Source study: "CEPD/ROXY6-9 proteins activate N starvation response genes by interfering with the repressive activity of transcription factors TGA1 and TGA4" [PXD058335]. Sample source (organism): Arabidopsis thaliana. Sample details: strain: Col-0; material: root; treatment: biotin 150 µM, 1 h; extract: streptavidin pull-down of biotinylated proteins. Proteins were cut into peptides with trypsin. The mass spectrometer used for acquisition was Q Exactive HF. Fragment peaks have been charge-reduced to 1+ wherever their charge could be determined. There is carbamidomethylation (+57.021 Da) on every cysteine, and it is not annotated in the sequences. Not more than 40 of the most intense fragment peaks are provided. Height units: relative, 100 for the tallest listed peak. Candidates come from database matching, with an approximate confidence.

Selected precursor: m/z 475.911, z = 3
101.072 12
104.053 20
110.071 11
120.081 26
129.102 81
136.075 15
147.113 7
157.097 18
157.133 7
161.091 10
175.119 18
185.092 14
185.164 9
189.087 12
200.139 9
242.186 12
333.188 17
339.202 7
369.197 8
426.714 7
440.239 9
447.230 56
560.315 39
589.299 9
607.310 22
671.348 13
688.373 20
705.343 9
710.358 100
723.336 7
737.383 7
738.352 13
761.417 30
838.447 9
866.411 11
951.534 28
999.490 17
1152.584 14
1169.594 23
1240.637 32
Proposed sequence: KIDYSMQLNASR
Confidence: very high, 99%
Chemical formula: C60H100N18O20S; Calculated monoisotopic mass: 1424.7082 Da; Bond coverage: 7 of 11; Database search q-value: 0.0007; Measured neutral mass: 1424.711 Da; Order not shown by the fragments: K1-I2, D3-S5, A10-S11
Ion assignments: [(175.119, "y1"), (333.188, "y3"), (447.230, "y4"), (560.315, "y5"), (688.373, "y6"), (242.186, "b2"), (607.310, "b5"), (738.352, "b6"), (866.411, "b7"), (671.348, "y6-NH3"), (339.202, "b3-H2O"), (589.299, "b5-H2O"), (710.358, "a6"), (101.072, "Imm-Q"), (104.053, "Imm-M"), (136.075, "Imm-Y")]